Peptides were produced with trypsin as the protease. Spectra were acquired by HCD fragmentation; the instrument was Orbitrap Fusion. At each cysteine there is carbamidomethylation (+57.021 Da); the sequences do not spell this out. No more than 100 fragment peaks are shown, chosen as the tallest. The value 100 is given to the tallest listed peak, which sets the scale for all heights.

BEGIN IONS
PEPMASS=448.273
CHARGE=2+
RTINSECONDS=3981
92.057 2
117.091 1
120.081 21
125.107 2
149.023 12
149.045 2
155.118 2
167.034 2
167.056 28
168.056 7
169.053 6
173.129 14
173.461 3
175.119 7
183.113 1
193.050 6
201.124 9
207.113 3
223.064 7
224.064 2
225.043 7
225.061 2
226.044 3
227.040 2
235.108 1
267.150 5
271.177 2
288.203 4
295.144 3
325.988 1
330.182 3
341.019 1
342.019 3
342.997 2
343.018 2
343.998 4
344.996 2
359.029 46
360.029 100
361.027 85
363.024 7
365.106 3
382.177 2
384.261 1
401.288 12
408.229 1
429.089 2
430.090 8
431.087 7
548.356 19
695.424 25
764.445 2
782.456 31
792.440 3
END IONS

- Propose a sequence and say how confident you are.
  SIFFLLR
How sure: very likely

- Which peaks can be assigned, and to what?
  y5 695.424, imm(F) 120.081, y4 548.356, a2 173.129, y3 401.288, b2 201.124, y1 175.119, y2 288.203, b3-18 330.182, y2-17 271.177, y3-17 384.261, b2-18 183.113, int(IFF) 408.229

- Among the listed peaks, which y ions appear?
  y1, y2, y3, y4 and y5.